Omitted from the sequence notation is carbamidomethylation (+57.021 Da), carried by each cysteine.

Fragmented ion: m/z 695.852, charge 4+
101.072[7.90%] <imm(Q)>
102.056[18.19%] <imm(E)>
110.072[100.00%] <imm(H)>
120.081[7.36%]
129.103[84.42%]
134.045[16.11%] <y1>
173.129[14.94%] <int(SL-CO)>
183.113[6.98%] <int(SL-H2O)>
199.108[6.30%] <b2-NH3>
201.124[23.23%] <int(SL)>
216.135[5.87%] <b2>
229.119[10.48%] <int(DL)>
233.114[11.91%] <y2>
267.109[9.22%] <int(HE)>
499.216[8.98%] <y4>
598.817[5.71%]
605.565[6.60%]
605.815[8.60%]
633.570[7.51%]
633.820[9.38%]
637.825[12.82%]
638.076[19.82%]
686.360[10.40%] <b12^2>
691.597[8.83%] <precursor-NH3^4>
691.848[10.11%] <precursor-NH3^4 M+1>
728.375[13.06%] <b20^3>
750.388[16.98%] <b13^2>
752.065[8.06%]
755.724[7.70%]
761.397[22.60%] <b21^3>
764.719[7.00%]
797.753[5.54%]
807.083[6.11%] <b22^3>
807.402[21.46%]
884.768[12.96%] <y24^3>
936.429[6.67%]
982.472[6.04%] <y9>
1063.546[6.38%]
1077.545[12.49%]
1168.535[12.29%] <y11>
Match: KSLADEIRDLTEQLGEGGRNVHEVD
Confidence: strong
Alternative assignments: none close
PTMs: none; Molecular formula: C115H190N36O44; Theoretical neutral mass: 2779.3737 Da; Explained intensity: 60%; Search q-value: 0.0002

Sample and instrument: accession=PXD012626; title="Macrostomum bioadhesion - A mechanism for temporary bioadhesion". The sample was sourced from Macrostomum lignano. Footprint, tail tissue or PNA pull-down proteins reduced (DTT), alkylated (iodoacetamide), digested with trypsin, chymotrypsin, V8, LysC or LysN, ZipTip C18 cleanup; nano-HPLC C18 column coupled to Q Exactive. Conditions of this sample: strain: DV1; material: tail tissue; extract: deglycosylated. Proteins were proteolysed with Lys-N. How were the spectra acquired? On Q Exactive, using HCD.